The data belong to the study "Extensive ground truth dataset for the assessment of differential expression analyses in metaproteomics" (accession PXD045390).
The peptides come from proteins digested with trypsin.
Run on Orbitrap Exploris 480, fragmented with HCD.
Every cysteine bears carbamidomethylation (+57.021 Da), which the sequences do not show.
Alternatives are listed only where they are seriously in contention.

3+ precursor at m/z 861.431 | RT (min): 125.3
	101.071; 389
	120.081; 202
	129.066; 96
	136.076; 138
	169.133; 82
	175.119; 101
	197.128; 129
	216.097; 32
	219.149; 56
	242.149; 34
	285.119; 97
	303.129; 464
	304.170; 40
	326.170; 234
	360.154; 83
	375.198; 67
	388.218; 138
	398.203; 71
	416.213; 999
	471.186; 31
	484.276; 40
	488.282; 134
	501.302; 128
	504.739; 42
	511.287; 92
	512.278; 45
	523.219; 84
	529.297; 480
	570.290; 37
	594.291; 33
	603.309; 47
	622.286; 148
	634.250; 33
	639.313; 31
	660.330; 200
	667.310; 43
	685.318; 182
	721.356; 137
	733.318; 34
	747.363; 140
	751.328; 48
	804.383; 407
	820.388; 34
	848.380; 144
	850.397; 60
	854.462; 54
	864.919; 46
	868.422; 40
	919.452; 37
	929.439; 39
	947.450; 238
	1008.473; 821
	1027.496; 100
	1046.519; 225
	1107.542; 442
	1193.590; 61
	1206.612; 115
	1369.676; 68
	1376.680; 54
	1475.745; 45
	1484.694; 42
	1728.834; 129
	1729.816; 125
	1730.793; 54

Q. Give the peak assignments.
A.
ion	m/z
y(1)	175.119
y(3)	375.198
y(4)	488.282
y(5)	603.309
y(6)	660.330
y(7)	747.363
y(8)	804.383
y(10)	1008.473
y(10)++	504.739
y(11)	1107.542
y(12)	1206.612
y(13)	1369.676
y(14)	1484.694
y(16)	1728.834
y(16)++	864.919
y(17)++	929.439
y(19)++	1027.496
b(3)	303.129
b(4)	416.213
b(5)	529.297
b(8)	854.462
b(12)	1376.680
b(13)	1475.745
b(3)-H2O	285.119
b(4)-H2O	398.203
b(5)-H2O	511.287
a(4)	388.218
a(5)	501.302
PV-CO internal	169.133
PV internal	197.128
SQ internal	216.097
QI internal	242.149
PVE internal	326.170
PFD internal	360.154
PFDY internal	523.219
PVEPF internal	570.290
PFDYV internal	622.286
PVEPFD internal	685.318
PFDYVV internal	721.356
imm(Q)	101.071
imm(F)	120.081
imm(Y)	136.076

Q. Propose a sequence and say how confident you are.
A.
  SSQIIPVEPFDYVVFGGSGDLAER (99%)

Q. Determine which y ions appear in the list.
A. y1, y3, y4, y5, y6, y7, y8, y10, y11, y12, y13, y14, y16, y17 and y19.

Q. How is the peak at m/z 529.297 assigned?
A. It is b(5) at m/z 529.297: the first 5 residues (SSQII), charge 1+.

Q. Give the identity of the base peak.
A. m/z 416.213: b(4), the first 4 residues (SSQI), charge 1+.